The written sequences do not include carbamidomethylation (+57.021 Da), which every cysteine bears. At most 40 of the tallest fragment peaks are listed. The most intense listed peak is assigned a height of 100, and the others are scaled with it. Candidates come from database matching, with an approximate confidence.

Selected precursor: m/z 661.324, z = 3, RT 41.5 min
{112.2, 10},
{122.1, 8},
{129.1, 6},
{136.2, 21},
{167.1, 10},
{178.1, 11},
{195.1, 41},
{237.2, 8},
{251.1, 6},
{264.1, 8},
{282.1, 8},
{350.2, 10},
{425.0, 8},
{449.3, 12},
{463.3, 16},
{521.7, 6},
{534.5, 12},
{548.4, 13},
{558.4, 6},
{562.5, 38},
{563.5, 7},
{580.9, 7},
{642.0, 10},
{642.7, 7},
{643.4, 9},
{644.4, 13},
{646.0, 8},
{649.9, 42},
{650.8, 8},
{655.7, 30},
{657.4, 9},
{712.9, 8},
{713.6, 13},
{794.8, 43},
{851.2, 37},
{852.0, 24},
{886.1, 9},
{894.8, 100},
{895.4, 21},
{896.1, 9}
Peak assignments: 580.9 [y10++]; 712.9 [y12++ +TY]; 794.8 [y13++ +Y]; 851.2 [y14++ +L]; 894.8 [y15++ +S]; 642.7 [y16+++ +H]; 195.1 [b2 +GH]; 282.1 [b3 +S]; 558.4 [b5 +LY]; 264.1 [b3-H2O]; 167.1 [a2]; 895.4 [b16-H2O++ or a8]; 655.7 [precursor-H2O+++]; 136.2 [immonium Y]
Sequence: GHSLYTYTPDRLSMQGR
ID confidence: probable
PTMs: none
Calculated monoisotopic mass: 1980.9476 Da
Source protein: Glutathione synthetase (gshB, A0AAX3WL19)
Residues: 33-49
Organism: Methylorubrum extorquens
Residues whose order the peaks leave open: T6-Y7, T8-R17

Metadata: Biological source: Methylorubrum extorquens PA1. The enzyme used for digestion was trypsin. The instrument was Orbitrap Fusion, and the fragmentation method was HCD. Fragment tolerance: 0.5 m/z.